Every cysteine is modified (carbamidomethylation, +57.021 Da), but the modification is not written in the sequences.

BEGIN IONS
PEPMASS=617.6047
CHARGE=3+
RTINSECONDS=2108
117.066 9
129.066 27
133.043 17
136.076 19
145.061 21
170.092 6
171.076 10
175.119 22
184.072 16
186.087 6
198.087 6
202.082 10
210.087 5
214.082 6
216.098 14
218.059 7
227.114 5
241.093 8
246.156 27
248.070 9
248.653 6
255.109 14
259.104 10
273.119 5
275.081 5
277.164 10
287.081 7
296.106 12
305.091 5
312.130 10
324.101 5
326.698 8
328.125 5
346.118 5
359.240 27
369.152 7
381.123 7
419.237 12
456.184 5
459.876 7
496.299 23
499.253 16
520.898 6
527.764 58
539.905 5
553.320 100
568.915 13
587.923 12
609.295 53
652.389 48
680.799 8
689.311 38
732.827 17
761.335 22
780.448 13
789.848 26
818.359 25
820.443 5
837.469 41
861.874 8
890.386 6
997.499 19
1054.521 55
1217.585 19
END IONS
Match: AGSGGGSCYGCGQVGHLAR
Chance of being right: 0.99
Other possibilities: none close
Formula: C73H115N27O26S2
Bond coverage: 18 of 18
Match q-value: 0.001
Neutral mass: 1849.792 Da
Order taken from the database: none
Explained peaks:
m/z 117.066: internal GS-CO
m/z 129.066: b_2
m/z 133.043: imm(C(cam))
m/z 136.076: imm(Y)
m/z 145.061: internal GS
m/z 175.119: y_1
m/z 184.072: internal GSG-H2O
m/z 186.087: internal GQ
m/z 198.087: b_3-H2O
m/z 202.082: internal GSG
m/z 216.098: b_3
m/z 218.059: internal GC
m/z 246.156: y_2
m/z 248.070: internal SC
m/z 248.653: y_4^2
m/z 255.109: b_4-H2O
m/z 259.104: internal GSGG
m/z 273.119: b_4
m/z 275.081: internal GCG
m/z 277.164: y_5^2
m/z 287.081: internal GSC-H2O
m/z 296.106: internal CY-CO
m/z 305.091: internal GSC
m/z 312.130: b_5-H2O
m/z 324.101: internal CY
m/z 326.698: y_6^2
m/z 346.118: internal CGQ
m/z 359.240: y_3
m/z 369.152: b_6-H2O
m/z 381.123: internal CYG
m/z 419.237: y_8^2
m/z 456.184: b_7-H2O
m/z 496.299: y_4
m/z 499.253: y_9^2
m/z 527.764: y_10^2
m/z 553.320: y_5
m/z 609.295: y_11^2
m/z 652.389: y_6
m/z 680.799: y_12-NH3^2
m/z 689.311: y_12^2
m/z 732.827: y_13^2
m/z 761.335: y_14^2
m/z 780.448: y_7
m/z 789.848: y_15^2
m/z 818.359: y_16^2
m/z 820.443: y_8-NH3
m/z 837.469: y_8
m/z 861.874: y_17^2
m/z 890.386: y_18^2
m/z 997.499: y_9
m/z 1054.521: y_10
m/z 1217.585: y_11

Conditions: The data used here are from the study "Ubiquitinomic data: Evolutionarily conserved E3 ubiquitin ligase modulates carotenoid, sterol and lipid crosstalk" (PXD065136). The sample is from Phaffia rhodozyma. Experimental condition: strain: CBS 6938; genotype: wild type; material: cells; time: 12 h culture; extract: K-ε-GG ubiquitin remnant peptide enrichment. Proteolytic enzyme: trypsin. Which instrument and fragmentation? Q Exactive HF-X and HCD.